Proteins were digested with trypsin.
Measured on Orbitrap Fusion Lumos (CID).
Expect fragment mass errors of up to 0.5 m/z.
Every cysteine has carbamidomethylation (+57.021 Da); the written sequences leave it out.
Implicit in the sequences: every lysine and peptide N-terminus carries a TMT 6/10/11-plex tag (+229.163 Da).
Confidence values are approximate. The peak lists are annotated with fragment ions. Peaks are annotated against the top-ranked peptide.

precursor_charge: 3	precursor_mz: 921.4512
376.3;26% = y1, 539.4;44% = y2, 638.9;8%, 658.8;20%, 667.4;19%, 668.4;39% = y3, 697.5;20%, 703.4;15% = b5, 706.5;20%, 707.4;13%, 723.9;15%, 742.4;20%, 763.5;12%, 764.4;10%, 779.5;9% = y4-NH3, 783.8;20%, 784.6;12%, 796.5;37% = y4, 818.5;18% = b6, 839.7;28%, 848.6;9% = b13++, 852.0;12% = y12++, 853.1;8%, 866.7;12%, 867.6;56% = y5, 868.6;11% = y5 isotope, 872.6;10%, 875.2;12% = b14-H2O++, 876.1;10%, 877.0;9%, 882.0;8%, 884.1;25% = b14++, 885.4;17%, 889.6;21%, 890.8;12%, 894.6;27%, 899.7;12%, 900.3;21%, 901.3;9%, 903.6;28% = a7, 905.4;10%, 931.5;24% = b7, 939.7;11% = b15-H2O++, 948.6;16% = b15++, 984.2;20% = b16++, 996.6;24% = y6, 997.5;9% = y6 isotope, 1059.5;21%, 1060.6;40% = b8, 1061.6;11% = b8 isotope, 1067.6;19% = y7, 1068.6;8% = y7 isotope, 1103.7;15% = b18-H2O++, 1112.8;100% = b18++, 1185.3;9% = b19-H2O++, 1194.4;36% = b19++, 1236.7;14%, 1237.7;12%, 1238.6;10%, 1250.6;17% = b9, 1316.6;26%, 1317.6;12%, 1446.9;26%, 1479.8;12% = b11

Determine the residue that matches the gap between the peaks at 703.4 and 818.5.
Subtraction gives 115.1, which matches the residue mass of aspartate (D) (115.0).

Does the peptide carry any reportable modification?
Yes. To report: oxidation to kynurenine on W9.

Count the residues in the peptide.
20 residues in total.

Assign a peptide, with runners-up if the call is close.
TATSLDLEW(kyn)DNSEAEAQEYK, probability 90%

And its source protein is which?
Tenascin-R (Tnr, Q8BYI9), residues 606 to 625.